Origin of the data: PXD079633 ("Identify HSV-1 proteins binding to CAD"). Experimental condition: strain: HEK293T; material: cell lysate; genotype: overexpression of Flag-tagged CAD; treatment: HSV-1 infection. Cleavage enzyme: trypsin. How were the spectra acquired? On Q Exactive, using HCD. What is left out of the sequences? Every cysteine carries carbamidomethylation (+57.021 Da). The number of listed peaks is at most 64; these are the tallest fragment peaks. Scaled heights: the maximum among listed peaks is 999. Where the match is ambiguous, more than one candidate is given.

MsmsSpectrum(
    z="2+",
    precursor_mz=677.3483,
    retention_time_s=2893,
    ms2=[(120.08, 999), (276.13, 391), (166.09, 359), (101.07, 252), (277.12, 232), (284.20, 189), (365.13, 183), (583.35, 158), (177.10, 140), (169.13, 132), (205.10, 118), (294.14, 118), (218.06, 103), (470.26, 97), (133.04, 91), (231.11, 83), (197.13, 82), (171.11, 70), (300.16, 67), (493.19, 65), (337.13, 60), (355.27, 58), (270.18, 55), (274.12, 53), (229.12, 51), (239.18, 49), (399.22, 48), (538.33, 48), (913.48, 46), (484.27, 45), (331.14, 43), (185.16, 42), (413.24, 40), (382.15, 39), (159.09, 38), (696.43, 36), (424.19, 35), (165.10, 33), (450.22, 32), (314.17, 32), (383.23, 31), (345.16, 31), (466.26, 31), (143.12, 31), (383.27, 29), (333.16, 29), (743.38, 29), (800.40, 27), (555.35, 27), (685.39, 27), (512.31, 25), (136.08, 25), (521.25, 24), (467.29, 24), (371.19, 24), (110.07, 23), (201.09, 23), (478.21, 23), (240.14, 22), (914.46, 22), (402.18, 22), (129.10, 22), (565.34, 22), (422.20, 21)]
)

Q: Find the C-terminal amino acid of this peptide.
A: Phenylalanine (F).

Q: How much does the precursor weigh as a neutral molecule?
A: The expression (m/z − 1.00728) × 2 evaluates to 1352.682 Da.

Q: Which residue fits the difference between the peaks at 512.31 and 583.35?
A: Measured gap 71.04 versus residue mass 71.04: a match to alanine (A).

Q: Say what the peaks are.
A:
101.07	immonium Q
120.08	immonium F
133.04	immonium C(cam)
143.12	a2
166.09	y1
171.11	b2
177.10	GF-CO internal
201.09	EA internal
205.10	GF internal
218.06	CG internal
229.12	VE internal
270.18	GLV internal
274.12	LC internal
276.13	y2-H2O
277.12	y2-NH3
284.20	b3
294.14	y2
300.16	VEA internal
314.17	EAL internal
331.14	LCG internal
333.16	GFQ internal
345.16	ALC internal
365.13	CGF internal
399.22	GLVE internal
402.18	ALCG internal
413.24	LVEA internal
424.19	y3-NH3
478.21	LCGF internal
493.19	CGFQ internal
512.31	b5
555.35	a6
565.34	b6-H2O
583.35	b6
696.43	b7
913.48	b9

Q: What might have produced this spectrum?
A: IGLVEALCGFQF
Estimated confidence: 0.99

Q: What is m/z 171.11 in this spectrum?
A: Identity of m/z 171.11: b2 - the first 2 residues (IG), charge 1+.

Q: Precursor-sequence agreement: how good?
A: By calculation the m/z is 677.3472, which means an error of +1.6 ppm.

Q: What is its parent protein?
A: DnaJ homolog subfamily A member 2 (DNAJA2, O60884), residues 273 to 284.